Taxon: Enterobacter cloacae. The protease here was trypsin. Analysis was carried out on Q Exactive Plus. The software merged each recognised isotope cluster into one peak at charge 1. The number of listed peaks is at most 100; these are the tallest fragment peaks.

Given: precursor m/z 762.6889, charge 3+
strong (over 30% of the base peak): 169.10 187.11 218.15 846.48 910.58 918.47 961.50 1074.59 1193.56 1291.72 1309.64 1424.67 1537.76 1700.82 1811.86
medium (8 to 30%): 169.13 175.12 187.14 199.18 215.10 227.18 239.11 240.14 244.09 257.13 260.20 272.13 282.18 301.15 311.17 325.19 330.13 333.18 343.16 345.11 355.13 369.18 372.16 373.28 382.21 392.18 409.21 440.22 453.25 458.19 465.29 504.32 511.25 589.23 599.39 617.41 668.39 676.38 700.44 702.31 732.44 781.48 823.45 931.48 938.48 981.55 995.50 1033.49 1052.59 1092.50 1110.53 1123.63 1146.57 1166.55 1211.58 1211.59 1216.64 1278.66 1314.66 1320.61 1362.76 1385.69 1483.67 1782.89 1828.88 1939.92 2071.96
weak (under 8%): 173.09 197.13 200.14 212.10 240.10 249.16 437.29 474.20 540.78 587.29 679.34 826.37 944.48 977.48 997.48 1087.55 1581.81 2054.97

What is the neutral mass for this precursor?
(m/z − 1.00728) × 3 = 2285.045 Da.

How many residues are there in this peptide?
Residue count: 19.

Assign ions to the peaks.
y2 +AK 218.15; y3 +D 333.18; y8 918.47; y9 +D 1033.49; y10 +L 1146.57; y11 +Y 1309.64; y12 +D 1424.67; y13 +L 1537.76; y14 +Y 1700.82; y15 +Q 1828.88; y17 +DQ 2071.96; b2 +DV 215.10; b3 +D 330.13; b4 +Q 458.19; y2-18 200.14; y15-17 1811.86; y16-17 1939.92; a2 187.11; internal VDQ 343.16; internal NDD 345.11; internal DQQ 372.16; internal YLD 392.18

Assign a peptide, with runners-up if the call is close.
1. DVDQQYLDYLDSLRNDDAK: 99%

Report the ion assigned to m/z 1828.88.
m/z 1828.88 represents y15, namely the last 15 residues (QYLDYLDSLRNDDAK), charge 1+.

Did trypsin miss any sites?
The missed-cleavage count is 1, with no cut after R14.

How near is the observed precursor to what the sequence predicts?
Error in ppm: 0.0 (calculated m/z 762.6889).